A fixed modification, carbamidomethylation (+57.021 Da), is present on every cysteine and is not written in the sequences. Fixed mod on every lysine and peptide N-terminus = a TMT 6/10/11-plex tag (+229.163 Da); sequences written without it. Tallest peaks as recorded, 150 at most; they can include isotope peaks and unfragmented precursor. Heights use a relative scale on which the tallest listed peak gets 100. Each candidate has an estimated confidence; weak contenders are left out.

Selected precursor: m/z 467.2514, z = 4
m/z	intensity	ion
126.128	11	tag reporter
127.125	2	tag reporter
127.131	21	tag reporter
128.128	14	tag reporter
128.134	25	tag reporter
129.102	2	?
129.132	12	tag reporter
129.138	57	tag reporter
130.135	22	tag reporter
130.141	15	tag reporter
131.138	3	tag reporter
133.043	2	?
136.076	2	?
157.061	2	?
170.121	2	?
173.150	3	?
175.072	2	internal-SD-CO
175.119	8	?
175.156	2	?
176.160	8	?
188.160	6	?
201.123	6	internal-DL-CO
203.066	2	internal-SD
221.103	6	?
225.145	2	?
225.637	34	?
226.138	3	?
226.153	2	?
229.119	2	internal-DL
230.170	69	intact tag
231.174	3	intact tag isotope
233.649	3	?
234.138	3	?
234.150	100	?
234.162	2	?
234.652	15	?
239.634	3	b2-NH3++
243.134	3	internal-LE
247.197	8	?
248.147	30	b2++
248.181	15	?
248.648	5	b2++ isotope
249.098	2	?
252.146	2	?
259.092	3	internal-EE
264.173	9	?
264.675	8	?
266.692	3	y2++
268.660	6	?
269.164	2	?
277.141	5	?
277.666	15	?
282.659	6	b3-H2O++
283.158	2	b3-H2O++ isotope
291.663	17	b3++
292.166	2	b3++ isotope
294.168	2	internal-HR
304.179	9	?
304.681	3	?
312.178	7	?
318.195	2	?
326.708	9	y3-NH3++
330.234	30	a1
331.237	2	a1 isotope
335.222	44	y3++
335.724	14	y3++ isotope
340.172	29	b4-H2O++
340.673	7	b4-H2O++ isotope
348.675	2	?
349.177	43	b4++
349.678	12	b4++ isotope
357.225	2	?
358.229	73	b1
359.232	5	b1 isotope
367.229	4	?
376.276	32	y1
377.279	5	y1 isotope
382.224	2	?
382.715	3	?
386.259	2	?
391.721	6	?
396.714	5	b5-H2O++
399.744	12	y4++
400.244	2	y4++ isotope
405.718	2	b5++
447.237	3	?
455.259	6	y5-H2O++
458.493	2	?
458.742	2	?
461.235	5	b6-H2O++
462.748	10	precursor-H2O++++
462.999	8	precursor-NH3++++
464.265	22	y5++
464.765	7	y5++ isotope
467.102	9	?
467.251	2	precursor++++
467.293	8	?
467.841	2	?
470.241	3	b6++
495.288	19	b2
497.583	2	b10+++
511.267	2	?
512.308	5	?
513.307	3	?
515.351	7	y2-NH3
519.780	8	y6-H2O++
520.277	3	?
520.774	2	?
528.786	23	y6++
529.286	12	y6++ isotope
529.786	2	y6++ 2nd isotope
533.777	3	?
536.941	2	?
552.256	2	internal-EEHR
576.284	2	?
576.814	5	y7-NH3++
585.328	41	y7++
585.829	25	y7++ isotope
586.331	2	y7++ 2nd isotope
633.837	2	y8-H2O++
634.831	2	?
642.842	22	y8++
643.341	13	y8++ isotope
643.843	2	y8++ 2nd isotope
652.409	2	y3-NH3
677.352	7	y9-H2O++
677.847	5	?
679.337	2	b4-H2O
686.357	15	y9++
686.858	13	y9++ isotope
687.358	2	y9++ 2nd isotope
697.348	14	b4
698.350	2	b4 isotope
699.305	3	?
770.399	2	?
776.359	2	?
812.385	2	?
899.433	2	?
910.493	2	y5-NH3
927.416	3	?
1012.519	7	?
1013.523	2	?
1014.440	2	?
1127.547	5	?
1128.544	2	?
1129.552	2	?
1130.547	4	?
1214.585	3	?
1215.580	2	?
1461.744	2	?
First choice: QHSDLEEEHRK
Probability correct: 0.99
PTMs: only the fixed ones | Formula: C73[13C]8H130N22[15N]2O26 | Calculated monoisotopic mass: 1864.9797 Da | Mass error: -1.7 ppm | Bonds covered: 10 of 10 | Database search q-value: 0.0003 | Protein match: Golgi integral membrane protein 4 (GOLIM4, O00461) | Protein positions: 131-141

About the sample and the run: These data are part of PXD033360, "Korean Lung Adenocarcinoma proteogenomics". The sample material stems from Homo sapiens. The sample: material: lung tissue; clinical group: never-smoker lung adenocarcinoma without EGFR or ALK alteration; extract: tryptic peptides, high-pH reversed-phase fraction, global proteome; fraction: 11. The digesting enzyme was trypsin. Mass spectrometer: Q Exactive. Fragmentation method: HCD.